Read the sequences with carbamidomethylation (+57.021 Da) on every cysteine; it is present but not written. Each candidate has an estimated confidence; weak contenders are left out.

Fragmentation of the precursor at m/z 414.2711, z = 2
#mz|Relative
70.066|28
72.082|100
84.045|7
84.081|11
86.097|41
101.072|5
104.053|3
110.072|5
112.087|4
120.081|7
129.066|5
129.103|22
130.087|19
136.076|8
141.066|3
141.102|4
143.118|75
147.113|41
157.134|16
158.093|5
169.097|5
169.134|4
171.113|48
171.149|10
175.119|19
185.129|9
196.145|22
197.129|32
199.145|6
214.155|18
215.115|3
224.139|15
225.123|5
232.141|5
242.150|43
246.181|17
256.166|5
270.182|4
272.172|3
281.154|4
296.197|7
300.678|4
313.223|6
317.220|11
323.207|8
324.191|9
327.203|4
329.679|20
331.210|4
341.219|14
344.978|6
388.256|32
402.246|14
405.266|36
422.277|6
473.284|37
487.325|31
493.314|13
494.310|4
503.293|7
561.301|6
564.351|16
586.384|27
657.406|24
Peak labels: y1 = 147.11; y2 = 246.18; y3 = 317.22; y4 = 388.26; y5 = 487.33; b2 = 242.15; b3 = 341.22; y1-18 = 129.10; y1-17 = 130.09; b2-18 = 224.14; b2-17 = 225.12; b3-18 = 323.21; b3-17 = 324.19; b4-18 = 422.28; b5-18 = 493.31; b6-18 = 564.35; a1 = 101.07; a2 = 214.16; a3 = 313.22; prec-18^2 = 405.27; int(VV-28) = 171.15; int(VV) = 199.15; int(VVA) = 270.18; V immonium = 72.08; Q-17 immonium = 84.05; K-17 immonium = 84.08; L/I immonium = 86.10
Best candidate: QLVVAAVK - 99%
Theoretical neutral mass: 826.5276 Da; Precursor mass error: +0.0 ppm; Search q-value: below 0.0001; Source protein: 2-oxoglutarate dehydrogenase, E1 component (SucA) (sucA, Q0RD67); Protein positions: 272-279; Organism: Frankia alni
Likely also present: AVALAAVGR (2+), giving b2 = 171.11; y1 = 175.12; y2 = 232.14; y3 = 331.21; y4 = 402.25; y5 = 473.28; y7 = 657.41

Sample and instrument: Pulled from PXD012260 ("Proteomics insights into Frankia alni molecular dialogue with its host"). Organism(s): Frankia alni ACN14a. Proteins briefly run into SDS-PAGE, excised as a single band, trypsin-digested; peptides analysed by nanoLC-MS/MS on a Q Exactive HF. Enzyme: trypsin.